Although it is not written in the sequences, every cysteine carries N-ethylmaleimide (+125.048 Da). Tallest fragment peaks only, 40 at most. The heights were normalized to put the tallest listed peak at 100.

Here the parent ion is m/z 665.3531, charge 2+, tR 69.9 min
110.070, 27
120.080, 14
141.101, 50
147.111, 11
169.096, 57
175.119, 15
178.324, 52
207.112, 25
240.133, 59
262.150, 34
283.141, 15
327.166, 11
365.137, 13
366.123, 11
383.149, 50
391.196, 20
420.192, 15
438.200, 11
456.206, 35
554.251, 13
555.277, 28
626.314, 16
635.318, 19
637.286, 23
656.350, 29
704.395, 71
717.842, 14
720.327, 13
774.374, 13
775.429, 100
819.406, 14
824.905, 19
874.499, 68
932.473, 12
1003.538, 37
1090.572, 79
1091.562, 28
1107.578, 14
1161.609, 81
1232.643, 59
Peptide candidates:
1. PAASEVASILESR | 99%
Modified residues: none
Precursor mass error: -1.5 ppm
Backbone bonds with an ion: 10 of 12
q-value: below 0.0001
Labelled peaks: {"y7": 775.429, "y11": 1161.609, "y10": 1090.572, "y6": 704.395, "y8": 874.499, "y12": 1232.643, "b3": 240.133, "b2": 169.096, "a2": 141.101, "y9": 1003.538, "b5": 456.206, "y2": 262.150, "prec-18^2+": 656.350, "b6": 555.277, "y3": 391.196, "b7": 626.314, "y1": 175.119, "b5-18": 438.200, "b4": 327.166}

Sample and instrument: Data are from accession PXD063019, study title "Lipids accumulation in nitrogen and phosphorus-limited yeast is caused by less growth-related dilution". The study's record names Yarrowia lipolytica and Rhodotorula toruloides. The sample: strain: IFO0880; material: cells; method: label-free data-dependent acquisition, Orbitrap Fusion Lumos. The peptides come from proteins digested with trypsin. For these spectra the fragmentation method was HCD.